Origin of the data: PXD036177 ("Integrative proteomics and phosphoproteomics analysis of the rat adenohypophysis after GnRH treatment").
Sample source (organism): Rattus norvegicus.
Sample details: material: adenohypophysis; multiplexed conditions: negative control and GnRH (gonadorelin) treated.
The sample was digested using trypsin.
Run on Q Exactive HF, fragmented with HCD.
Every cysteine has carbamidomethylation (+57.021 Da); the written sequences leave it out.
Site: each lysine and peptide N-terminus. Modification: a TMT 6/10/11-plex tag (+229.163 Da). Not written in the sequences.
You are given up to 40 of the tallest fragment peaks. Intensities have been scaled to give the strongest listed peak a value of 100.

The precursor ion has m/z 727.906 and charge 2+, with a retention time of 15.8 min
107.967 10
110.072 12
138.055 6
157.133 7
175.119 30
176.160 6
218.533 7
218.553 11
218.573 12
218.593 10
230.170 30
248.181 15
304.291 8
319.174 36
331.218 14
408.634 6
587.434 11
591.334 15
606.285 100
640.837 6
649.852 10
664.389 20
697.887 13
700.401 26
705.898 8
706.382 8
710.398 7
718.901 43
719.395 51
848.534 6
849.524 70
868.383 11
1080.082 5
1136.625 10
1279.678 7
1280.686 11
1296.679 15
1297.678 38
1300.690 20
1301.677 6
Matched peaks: y6 at 606.285 | b3 at 849.524 | p-NH3++ at 719.395 | p-H2O++ at 718.901 | y3 at 319.174 | cleaved tag at 230.170 | y1 at 175.119 | y8 at 868.383 | b1 at 587.434 | b8 at 1280.686 | b6 at 1136.625
Matches:
1. KFDGTEGSR: highly likely, 85%
Theoretical neutral mass: 1453.7931 Da
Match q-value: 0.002
Measured neutral mass: 1453.797 Da
Order not shown by the fragments: F2-D3, G4-E6, G7-S8